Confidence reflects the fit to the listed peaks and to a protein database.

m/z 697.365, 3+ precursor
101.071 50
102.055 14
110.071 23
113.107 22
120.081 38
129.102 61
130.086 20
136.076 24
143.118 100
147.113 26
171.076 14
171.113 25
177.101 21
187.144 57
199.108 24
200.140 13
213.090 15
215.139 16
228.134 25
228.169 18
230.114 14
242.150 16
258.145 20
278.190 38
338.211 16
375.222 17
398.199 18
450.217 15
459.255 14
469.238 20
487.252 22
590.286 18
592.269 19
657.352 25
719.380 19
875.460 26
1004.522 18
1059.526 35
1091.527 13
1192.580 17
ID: (+57.02)-LGSTAIGIQTSEGVC(+57.02)LAVEK
Reliability: fairly confident, 85%
Runners-up: none of these, doubtful, 15%
Modifications: carbamidomethylation on the N-terminus and carbamidomethylation on C15; Matched intensity: 59%; Bond coverage: 11 of 19; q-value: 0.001; From protein: Proteasome subunit alpha type-5 (PSMA5, P28066); Residues: 33-52; Protein's organism: Homo sapiens; Order taken from the database: S3-A5, I6-G7, I8-Q9, G13-V14, C15-A17, V18-E19
Labelled peaks: 101.071 imm. Q | 102.055 imm. E | 129.102 y1-H2O | 130.086 y1-NH3 | 143.118 a1 | 147.113 y1 | 171.113 b1 | 200.140 a2 | 228.134 b2 | 230.114 int QT | 242.150 int IQ | 258.145 y2-H2O | 375.222 y3 | 398.199 b4-H2O | 459.255 a5 | 469.238 b5-H2O | 487.252 b5 | 657.352 b7 | 719.380 y6 | 875.460 y8 | 1004.522 y9 | 1091.527 y10 | 1192.580 y11

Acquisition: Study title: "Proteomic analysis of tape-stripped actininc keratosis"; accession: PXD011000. The analysed material came from Homo sapiens. Recorded for this sample: material: skin stratum corneum (tape strip); clinical group: actinic keratosis lesion. Proteins were proteolysed with trypsin. The spectra come from Q Exactive, and fragmentation was by HCD.